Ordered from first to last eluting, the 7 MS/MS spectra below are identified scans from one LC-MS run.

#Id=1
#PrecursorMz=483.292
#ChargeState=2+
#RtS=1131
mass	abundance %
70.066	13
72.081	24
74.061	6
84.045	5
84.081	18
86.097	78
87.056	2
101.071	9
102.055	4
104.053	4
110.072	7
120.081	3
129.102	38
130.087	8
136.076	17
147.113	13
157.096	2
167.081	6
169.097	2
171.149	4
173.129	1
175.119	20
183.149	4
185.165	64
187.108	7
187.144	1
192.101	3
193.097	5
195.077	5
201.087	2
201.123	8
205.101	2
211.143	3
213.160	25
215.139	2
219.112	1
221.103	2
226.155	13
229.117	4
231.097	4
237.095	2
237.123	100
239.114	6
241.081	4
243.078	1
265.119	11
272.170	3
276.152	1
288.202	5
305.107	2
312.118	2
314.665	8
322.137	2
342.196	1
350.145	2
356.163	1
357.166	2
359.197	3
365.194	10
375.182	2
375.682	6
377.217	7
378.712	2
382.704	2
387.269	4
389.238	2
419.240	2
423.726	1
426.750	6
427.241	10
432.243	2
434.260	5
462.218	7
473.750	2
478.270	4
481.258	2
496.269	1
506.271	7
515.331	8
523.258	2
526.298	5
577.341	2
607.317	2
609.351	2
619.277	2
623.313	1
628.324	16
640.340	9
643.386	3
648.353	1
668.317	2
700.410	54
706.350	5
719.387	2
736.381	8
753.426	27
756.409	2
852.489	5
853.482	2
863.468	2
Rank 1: LVINHIEK (prob. 99%)
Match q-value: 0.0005 | Protein match: T-complex protein 1 subunit theta (PSYICH_LOCUS4085, A0A9P0CHY5) | Order taken from the database: none
Ion assignments:
* 72.081 = immonium V
* 84.045 = immonium E-18
* 84.081 = immonium K-17
* 86.097 = immonium L/I
* 87.056 = immonium N
* 102.055 = immonium E
* 110.072 = immonium H
* 129.102 = y1-18
* 130.087 = y1-17
* 147.113 = y1
* 185.165 = a2
* 213.160 = b2
* 276.152 = y2
* 365.194 = INH internal
* 377.217 = y6^2+
* 389.238 = y3
* 426.750 = y7^2+
* 526.298 = y4
* 577.341 = b5
* 623.313 = y5-17
* 640.340 = y5
* 753.426 = y6
* 852.489 = y7

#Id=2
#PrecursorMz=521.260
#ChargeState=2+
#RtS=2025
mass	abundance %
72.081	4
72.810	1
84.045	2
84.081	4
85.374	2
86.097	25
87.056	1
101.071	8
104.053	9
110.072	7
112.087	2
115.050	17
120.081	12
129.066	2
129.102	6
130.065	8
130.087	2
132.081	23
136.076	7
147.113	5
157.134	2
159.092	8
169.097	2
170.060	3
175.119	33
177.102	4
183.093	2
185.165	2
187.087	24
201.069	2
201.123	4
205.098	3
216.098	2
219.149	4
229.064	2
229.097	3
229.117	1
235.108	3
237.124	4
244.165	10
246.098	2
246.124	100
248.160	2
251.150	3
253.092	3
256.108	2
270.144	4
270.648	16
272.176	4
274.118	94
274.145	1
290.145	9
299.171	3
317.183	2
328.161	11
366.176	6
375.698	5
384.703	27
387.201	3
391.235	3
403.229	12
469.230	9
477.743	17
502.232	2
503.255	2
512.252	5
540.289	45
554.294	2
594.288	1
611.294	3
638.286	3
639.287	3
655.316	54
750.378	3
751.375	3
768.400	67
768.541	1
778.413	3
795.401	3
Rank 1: SWLDHLDR (prob. 99%)
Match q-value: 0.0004 | Protein match: Myofilin (PSYICH_LOCUS15409, A0A9P0D7X3) | Order taken from the database: none
Ion assignments:
* 86.097 = immonium L/I
* 110.072 = immonium H
* 112.087 = immonium R-17
* 159.092 = immonium W
* 175.119 = y1
* 201.123 = LD-28 internal
* 229.117 = LD internal
* 246.124 = a2
* 251.150 = HL internal
* 253.092 = DH internal
* 256.108 = b2-18
* 270.648 = y4^2+
* 274.118 = b2
* 290.145 = y2
* 328.161 = y5^2+
* 366.176 = LDH internal
* 375.698 = y6-18^2+
* 384.703 = y6^2+
* 387.201 = b3
* 403.229 = y3
* 469.230 = y7-17^2+
* 477.743 = y7^2+
* 502.232 = b4
* 512.252 = prec-18^2+
* 540.289 = y4
* 611.294 = a5
* 638.286 = y5-17
* 639.287 = b5
* 655.316 = y5
* 751.375 = y6-17
* 768.400 = y6

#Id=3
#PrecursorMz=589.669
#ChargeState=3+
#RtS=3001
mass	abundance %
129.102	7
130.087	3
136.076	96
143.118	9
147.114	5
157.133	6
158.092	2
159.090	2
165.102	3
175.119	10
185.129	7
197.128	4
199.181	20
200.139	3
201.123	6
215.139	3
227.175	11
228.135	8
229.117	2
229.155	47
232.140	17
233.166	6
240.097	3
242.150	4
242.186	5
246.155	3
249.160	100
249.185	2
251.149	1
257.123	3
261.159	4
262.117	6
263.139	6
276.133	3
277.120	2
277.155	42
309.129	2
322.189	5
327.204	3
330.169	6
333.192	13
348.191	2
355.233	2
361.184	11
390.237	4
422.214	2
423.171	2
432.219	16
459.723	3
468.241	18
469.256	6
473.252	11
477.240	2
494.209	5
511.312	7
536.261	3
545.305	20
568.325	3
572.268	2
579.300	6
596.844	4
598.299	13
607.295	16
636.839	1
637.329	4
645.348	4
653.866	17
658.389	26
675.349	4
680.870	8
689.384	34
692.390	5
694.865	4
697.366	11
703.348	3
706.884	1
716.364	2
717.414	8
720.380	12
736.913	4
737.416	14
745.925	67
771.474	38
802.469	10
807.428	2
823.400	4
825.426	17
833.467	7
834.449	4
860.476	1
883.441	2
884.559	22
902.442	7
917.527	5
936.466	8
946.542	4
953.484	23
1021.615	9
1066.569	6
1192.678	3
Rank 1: YLLANGNHIIILAEGR (prob. 99%)
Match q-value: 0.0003 | Protein match: Adenosylhomocysteinase (PSYICH_LOCUS6316, A0A9P0CPD8) | Order taken from the database: G6-N7
Ion assignments:
* 136.076 = immonium Y
* 157.133 = LA-28 internal
* 158.092 = y1-17
* 175.119 = y1
* 185.129 = LA internal
* 199.181 = LL-28 internal
* 227.175 = LL internal
* 232.140 = y2
* 249.160 = a2
* 251.149 = HI internal
* 277.155 = b2
* 309.129 = GNH internal
* 361.184 = y3
* 390.237 = b3
* 422.214 = GNHI internal
* 423.171 = NGNH internal
* 432.219 = y4
* 511.312 = y9^2+
* 545.305 = y5
* 596.844 = y11^2+
* 645.348 = y12-17^2+
* 653.866 = y12^2+
* 658.389 = y6
* 680.870 = y13-17^2+
* 689.384 = y13^2+
* 736.913 = y14-18^2+
* 737.416 = y14-17^2+
* 745.925 = y14^2+
* 771.474 = y7
* 802.469 = y15^2+
* 883.441 = b8
* 884.559 = y8
* 1021.615 = y9
* 1192.678 = y11

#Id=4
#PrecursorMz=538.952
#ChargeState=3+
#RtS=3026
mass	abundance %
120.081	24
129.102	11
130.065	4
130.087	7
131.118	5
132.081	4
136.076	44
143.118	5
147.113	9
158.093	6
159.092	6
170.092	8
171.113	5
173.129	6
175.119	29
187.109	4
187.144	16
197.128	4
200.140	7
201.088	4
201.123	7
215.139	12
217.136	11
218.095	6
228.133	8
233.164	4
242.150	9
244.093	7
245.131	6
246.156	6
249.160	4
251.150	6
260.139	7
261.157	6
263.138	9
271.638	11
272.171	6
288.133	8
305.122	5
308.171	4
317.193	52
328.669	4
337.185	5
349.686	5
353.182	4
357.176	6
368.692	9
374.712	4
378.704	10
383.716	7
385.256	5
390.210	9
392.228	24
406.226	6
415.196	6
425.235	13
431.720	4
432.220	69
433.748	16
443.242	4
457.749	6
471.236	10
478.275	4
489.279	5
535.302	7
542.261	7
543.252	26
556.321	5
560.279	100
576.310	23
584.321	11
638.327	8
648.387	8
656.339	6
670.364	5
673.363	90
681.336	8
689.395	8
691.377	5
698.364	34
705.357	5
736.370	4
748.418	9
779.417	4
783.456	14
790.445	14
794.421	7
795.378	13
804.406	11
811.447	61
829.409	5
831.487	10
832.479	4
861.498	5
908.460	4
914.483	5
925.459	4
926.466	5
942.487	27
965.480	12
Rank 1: YGIHLNLMLQDAAR (prob. 99%)
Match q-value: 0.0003 | Protein match: Transferrin-like domain-containing protein (PSYICH_LOCUS6740, A0A9P0CT42) | Order taken from the database: Y1-H4
Ion assignments:
* 136.076 = immonium Y
* 143.118 = GI-28 internal
* 158.093 = y1-17
* 171.113 = GI internal
* 175.119 = y1
* 200.140 = LN-28 internal
* 217.136 = LM-28 internal
* 228.133 = LN internal
* 244.093 = QD internal
* 245.131 = LM internal
* 246.156 = y2
* 251.150 = IH internal
* 271.638 = y5-18^2+
* 308.171 = GIH internal
* 317.193 = y3
* 328.669 = y6-17^2+
* 337.185 = y6^2+
* 349.686 = b6^2+
* 357.176 = LQD internal
* 406.226 = b7^2+
* 415.196 = y4-17
* 432.220 = y4
* 443.242 = a4
* 471.236 = b4
* 478.275 = IHLN internal
* 543.252 = y5-17
* 556.321 = a5
* 560.279 = y5
* 584.321 = b5
* 656.339 = y6-17
* 670.364 = a6
* 673.363 = y6
* 681.336 = b6-17
* 698.364 = b6
* 783.456 = a7
* 794.421 = b7-17
* 804.406 = y7
* 811.447 = b7
* 925.459 = b8-17
* 926.466 = b8-17 isotope
* 942.487 = b8
Probably co-isolated: QLQVTLDQLSVSQR (3+), giving b2 242.150, y3 390.210, y4 489.279, y5 576.310, y6 689.395

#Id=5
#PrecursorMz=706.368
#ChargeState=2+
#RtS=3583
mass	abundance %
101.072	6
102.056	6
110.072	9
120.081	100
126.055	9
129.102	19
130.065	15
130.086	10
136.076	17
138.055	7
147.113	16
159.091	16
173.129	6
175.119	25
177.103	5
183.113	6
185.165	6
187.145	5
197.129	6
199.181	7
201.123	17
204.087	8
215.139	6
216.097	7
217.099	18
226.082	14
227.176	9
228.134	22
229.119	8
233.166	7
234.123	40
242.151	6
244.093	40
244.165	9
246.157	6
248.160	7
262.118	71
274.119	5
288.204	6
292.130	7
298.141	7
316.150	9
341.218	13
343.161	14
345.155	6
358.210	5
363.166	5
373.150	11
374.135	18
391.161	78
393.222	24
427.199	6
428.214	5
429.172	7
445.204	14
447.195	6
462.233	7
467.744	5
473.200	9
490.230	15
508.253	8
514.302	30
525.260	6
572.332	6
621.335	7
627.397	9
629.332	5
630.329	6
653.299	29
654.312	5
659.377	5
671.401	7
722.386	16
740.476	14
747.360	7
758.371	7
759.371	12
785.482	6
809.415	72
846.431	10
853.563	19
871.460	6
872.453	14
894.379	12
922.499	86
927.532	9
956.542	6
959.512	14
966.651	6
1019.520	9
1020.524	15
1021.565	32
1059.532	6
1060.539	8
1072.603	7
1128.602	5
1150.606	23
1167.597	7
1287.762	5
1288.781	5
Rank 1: FNEVISTLDFAR (prob. 99%)
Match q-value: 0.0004 | Protein match: Caprin-1 dimerization domain-containing protein (PSYICH_LOCUS4704, A0A9P0G6I3) | Order taken from the database: F1-N2
Ion assignments:
* 102.056 = immonium E
* 120.081 = immonium F
* 173.129 = IS-28 internal
* 175.119 = y1
* 183.113 = IS-18 internal
* 187.145 = TL-28 internal
* 197.129 = TL-18 internal
* 201.123 = IS internal
* 215.139 = TL internal
* 216.097 = NE-28 internal
* 226.082 = NE-18 internal
* 229.119 = EV internal
* 234.123 = a2
* 244.093 = NE internal
* 246.157 = y2
* 262.118 = b2
* 343.161 = NEV internal
* 363.166 = a3
* 373.150 = b3-18
* 374.135 = b3-17
* 391.161 = b3
* 393.222 = y3
* 462.233 = a4
* 473.200 = b4-17
* 490.230 = b4
* 508.253 = y4
* 621.335 = y5
* 722.386 = y6
* 809.415 = y7
* 922.499 = y8
* 1021.565 = y9
* 1150.606 = y10

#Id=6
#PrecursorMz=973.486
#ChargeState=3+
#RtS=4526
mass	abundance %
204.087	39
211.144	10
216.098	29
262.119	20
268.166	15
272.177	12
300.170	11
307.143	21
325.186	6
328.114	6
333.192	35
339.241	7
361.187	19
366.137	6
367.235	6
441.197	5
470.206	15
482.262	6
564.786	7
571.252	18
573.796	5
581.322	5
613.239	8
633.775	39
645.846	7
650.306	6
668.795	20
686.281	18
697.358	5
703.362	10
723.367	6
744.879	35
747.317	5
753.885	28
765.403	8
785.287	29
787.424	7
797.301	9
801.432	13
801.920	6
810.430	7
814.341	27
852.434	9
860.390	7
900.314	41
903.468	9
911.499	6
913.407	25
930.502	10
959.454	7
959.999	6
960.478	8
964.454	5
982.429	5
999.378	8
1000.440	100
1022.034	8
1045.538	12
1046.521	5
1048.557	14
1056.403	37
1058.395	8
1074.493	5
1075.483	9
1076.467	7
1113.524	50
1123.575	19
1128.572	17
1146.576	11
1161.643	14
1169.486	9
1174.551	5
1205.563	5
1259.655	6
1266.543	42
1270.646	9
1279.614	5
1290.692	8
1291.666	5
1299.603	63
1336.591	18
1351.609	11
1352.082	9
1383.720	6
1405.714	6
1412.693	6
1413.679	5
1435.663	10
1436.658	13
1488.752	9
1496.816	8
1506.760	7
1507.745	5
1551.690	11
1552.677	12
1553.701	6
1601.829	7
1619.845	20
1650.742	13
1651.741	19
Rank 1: FGGVPLGHSPVLEDTIWLSVQDTYC[+57.0215]K (prob. 99%)
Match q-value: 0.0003 | Protein match: Mitochondrial 3-ketoacyl-coa thiolase (PSYICH_LOCUS5255, A0A9P0CS18) | Order taken from the database: F1-G3, P5-L6, G7-H8, P10-V11, C25-K26
Ion assignments:
* 211.144 = PL internal
* 262.119 = b3
* 268.166 = PLG internal
* 272.177 = IW-28 internal
* 300.170 = IW internal
* 307.143 = y2
* 333.192 = a4
* 361.187 = b4
* 367.235 = GVPL internal
* 470.206 = y3
* 571.252 = y4
* 581.322 = b12^2+
* 645.846 = b13^2+
* 650.306 = y10^2+
* 686.281 = y5
* 703.362 = b14^2+
* 744.879 = b15-18^2+
* 753.885 = b15^2+
* 765.403 = b8
* 810.430 = b16^2+
* 814.341 = y6
* 852.434 = b9
* 903.468 = b17^2+
* 913.407 = y7
* 959.999 = b18^2+
* 982.429 = y8-18
* 1000.440 = y8
* 1048.557 = b11
* 1113.524 = y9
* 1161.643 = b12
* 1174.551 = y20^2+
* 1290.692 = b13
* 1299.603 = y10
* 1405.714 = b14
* 1412.693 = y11
* 1488.752 = b15-18
* 1506.760 = b15
* 1601.829 = b16-18
* 1619.845 = b16

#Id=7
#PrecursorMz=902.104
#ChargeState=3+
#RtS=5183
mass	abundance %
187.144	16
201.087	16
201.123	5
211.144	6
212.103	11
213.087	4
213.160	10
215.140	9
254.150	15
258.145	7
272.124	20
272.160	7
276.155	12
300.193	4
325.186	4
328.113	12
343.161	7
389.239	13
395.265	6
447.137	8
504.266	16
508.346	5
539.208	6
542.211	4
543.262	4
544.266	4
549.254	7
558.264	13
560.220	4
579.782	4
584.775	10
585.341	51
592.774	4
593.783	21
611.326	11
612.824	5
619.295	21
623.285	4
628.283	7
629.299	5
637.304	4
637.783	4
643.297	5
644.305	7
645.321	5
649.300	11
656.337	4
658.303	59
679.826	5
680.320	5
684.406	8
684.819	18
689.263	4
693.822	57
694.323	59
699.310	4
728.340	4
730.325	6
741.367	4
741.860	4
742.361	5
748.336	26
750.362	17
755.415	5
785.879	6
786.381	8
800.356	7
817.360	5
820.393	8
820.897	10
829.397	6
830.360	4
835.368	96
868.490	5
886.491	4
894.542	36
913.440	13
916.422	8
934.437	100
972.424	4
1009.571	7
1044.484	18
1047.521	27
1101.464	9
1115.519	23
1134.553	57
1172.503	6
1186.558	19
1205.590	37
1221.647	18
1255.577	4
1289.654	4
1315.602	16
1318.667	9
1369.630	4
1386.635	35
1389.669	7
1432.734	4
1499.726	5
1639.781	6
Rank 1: TIGEDHFLMAAEALASLVSEDDLEK (prob. 99%)
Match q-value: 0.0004 | Protein match: Malic enzyme (PSYICH_LOCUS2304, A0A9P0CJJ4) | Order taken from the database: T1-I2, E4-F7, E24-K25
Ion assignments:
* 187.144 = a2
* 201.087 = AE internal
* 201.123 = SL internal
* 213.160 = LV internal
* 215.140 = b2
* 254.150 = b3-18
* 258.145 = y2-18
* 272.124 = AAE internal
* 272.160 = b3
* 276.155 = y2
* 300.193 = SLV internal
* 343.161 = AAEA internal
* 389.239 = y3
* 447.137 = SEDD internal
* 504.266 = y4
* 549.254 = b10-18^2+
* 558.264 = b10^2+
* 584.775 = b11-18^2+
* 593.783 = b11^2+
* 619.295 = y5
* 649.300 = b12-18^2+
* 658.303 = b12^2+
* 684.819 = b13-18^2+
* 693.822 = b13^2+
* 694.323 = b13^2+ isotope
* 730.325 = y6-18
* 748.336 = y6
* 750.362 = b14^2+
* 785.879 = b15^2+
* 786.381 = b15^2+ isotope
* 800.356 = b7
* 817.360 = y7-18
* 820.393 = b16-18^2+
* 820.897 = b16-18^2+ isotope
* 829.397 = b16^2+
* 835.368 = y7
* 913.440 = b8
* 916.422 = y8-18
* 934.437 = y8
* 1044.484 = b9
* 1047.521 = y9
* 1115.519 = b10
* 1134.553 = y10
* 1186.558 = b11
* 1205.590 = y11
* 1315.602 = b12
* 1318.667 = y12
* 1386.635 = b13
* 1499.726 = b14
* 1639.781 = b16-18

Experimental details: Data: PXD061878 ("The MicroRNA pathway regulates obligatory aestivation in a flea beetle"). The sample was prepared from Psylliodes chrysocephalus. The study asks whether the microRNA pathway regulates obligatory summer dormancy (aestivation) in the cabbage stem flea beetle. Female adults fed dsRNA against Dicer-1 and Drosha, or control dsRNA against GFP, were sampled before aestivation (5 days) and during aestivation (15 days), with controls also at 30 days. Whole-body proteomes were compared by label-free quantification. Sample conditions: material: whole body, adult females (pool of 4). The digest was prepared with trypsin. MS/MS on Q Exactive, fragmentation by HCD.